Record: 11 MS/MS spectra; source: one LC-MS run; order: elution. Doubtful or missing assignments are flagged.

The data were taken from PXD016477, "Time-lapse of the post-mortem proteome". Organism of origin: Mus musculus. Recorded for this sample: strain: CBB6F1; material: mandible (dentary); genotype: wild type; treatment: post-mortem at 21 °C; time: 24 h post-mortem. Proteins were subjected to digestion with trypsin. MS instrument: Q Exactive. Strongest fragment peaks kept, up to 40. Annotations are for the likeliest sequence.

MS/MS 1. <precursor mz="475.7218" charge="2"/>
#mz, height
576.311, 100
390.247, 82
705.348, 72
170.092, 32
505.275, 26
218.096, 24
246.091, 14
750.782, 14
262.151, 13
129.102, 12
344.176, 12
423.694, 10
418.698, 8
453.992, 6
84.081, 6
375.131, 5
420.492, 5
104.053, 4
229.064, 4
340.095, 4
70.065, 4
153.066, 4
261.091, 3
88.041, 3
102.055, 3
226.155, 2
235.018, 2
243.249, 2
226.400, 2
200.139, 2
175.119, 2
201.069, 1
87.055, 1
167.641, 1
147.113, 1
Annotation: {"147.113": "y1", "390.247": "y3", "505.275": "y4", "576.311": "y5", "705.348": "y6", "418.698": "y7^2", "246.091": "b2", "375.131": "b3", "129.102": "y1-18", "344.176": "y6-18^2", "229.064": "b2-17", "87.055": "a1", "218.096": "a2", "261.091": "int. ME", "84.081": "Imm-K-17", "102.055": "Imm-E", "104.053": "Imm-M"}
Top candidate: NMEADSRK
Confidence in the match: very high
Alternative assignments: n/a

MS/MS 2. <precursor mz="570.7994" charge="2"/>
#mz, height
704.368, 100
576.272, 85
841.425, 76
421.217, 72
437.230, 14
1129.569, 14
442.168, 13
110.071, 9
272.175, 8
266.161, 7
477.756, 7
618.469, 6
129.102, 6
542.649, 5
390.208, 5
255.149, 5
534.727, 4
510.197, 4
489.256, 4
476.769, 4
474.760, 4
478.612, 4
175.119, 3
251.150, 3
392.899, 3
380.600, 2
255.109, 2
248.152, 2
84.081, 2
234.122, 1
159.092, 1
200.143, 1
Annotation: none
Top candidate: not identified

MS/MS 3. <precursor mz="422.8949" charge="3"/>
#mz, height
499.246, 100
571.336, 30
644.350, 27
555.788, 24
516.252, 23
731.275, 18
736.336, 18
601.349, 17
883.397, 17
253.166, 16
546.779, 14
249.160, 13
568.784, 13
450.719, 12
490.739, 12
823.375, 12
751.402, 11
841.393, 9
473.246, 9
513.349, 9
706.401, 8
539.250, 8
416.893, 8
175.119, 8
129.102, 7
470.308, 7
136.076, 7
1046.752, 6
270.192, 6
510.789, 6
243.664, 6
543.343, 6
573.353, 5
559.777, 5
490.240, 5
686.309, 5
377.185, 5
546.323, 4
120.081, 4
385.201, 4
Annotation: {"175.119": "y1", "377.185": "y6^2", "450.719": "y7^2", "499.246": "y8^2", "385.201": "y9^3", "270.192": "b2", "571.336": "b5", "546.779": "b9^2", "516.252": "y4-17", "736.336": "y6-17", "883.397": "y7-17", "490.240": "y8-18^2", "568.784": "y9-17^2", "253.166": "b2-17", "543.343": "a5", "416.893": "prec-18^3", "120.081": "Imm-F", "136.076": "Imm-Y"}
Top candidate: IRPFGYSRDR
Confidence in the match: high
Alternative assignments: n/a

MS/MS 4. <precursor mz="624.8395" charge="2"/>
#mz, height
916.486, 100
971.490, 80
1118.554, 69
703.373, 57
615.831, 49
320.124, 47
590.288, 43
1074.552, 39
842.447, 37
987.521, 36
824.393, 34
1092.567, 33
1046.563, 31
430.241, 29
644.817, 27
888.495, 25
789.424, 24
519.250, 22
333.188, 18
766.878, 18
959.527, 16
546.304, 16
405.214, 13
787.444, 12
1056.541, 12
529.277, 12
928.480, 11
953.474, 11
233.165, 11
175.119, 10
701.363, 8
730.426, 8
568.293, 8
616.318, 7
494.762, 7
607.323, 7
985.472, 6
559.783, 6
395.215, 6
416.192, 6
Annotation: none
Top candidate: unassigned

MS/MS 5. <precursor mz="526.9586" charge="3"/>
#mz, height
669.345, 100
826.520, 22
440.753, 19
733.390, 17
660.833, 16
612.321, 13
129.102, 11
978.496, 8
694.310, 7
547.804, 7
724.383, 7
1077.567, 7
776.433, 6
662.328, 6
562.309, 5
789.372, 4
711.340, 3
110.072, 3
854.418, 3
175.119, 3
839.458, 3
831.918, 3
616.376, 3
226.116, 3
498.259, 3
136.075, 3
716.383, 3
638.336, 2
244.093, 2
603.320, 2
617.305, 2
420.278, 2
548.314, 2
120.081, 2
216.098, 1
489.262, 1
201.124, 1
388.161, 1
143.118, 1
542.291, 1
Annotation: {"175.119": "y1", "440.753": "y7^2", "547.804": "y9^2", "612.321": "y10^2", "669.345": "y11^2", "733.390": "y12^2", "562.309": "y4-17", "776.433": "y6-17", "978.496": "y8-17", "489.262": "y8-18^2", "1077.567": "y9-17", "603.320": "y10-18^2", "660.833": "y11-17^2", "724.383": "y12-18^2", "542.291": "b10-18^2", "216.098": "int. NE-28", "244.093": "int. NE", "120.081": "Imm-F"}
Top candidate: IKNEVDSTLTFRR
Confidence in the match: very high
Alternative assignments: n/a

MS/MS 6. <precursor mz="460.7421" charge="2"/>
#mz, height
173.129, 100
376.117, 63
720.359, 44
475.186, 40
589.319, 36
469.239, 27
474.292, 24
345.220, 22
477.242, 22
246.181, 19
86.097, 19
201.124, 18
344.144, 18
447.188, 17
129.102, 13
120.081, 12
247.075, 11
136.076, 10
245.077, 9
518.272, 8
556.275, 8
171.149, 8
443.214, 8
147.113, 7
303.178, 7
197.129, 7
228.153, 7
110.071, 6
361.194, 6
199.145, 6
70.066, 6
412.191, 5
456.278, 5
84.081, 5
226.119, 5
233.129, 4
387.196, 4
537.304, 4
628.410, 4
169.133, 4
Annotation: {"147.113": "y1", "246.181": "y2", "474.292": "y4", "589.319": "y5", "720.359": "y6", "201.124": "b2", "447.188": "b4", "129.102": "y1-18", "456.278": "y4-18", "173.129": "a2", "171.149": "int. VV-28", "199.145": "int. VV", "245.077": "int. DE", "247.075": "int. MD", "344.144": "int. DEV", "376.117": "int. MDE", "443.214": "int. DEVV", "475.186": "int. MDEV", "84.081": "Imm-K-17", "86.097": "Imm-L/I"}
Top candidate: SLMDEVVK
Confidence in the match: high
Alternative assignments: n/a

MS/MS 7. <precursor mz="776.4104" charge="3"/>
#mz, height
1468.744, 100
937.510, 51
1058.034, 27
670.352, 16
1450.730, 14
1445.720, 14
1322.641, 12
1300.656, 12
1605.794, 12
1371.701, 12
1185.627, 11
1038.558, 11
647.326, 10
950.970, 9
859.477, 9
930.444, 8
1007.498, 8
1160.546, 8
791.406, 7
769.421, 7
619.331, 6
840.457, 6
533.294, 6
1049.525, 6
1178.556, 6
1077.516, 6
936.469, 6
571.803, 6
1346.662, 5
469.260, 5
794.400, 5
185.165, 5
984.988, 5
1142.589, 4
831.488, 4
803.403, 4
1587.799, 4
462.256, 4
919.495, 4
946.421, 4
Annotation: none
Top candidate: no reliable match

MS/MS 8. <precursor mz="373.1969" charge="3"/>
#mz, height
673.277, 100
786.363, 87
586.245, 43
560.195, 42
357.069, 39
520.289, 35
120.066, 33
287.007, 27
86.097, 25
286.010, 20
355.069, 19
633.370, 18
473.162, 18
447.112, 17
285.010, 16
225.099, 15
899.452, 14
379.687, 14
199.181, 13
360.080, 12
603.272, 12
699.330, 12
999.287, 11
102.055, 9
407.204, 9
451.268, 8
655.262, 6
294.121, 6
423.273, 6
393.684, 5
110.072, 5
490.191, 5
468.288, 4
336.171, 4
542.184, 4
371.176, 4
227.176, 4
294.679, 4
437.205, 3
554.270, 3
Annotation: none
Top candidate: none found

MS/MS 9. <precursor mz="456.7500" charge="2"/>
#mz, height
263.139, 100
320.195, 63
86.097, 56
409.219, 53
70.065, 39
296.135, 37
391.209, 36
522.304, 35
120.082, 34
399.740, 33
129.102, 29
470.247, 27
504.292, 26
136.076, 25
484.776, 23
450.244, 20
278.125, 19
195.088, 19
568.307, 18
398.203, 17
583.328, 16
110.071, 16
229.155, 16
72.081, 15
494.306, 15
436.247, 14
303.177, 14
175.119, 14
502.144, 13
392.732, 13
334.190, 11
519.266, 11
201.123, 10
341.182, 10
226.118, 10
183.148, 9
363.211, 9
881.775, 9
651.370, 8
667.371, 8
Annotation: none
Top candidate: none found

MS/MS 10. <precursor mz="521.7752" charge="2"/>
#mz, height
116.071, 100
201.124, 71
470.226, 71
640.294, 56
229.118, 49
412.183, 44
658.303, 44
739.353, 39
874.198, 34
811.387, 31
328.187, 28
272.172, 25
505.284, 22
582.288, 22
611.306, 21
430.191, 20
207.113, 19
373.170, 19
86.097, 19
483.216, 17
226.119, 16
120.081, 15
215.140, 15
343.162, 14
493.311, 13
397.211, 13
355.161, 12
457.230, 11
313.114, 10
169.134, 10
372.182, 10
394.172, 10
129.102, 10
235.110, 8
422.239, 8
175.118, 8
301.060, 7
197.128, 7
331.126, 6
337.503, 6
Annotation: none
Top candidate: no reliable match

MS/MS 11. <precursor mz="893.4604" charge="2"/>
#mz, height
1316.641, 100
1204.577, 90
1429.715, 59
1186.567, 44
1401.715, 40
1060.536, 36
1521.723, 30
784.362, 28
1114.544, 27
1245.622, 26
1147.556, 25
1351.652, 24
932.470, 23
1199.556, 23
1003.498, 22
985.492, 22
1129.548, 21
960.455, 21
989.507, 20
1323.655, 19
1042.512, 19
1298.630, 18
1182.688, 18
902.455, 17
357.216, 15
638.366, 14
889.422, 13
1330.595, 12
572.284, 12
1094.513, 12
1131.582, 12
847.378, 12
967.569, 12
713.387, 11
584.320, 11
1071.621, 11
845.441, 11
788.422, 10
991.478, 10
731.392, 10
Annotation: none
Top candidate: no confident match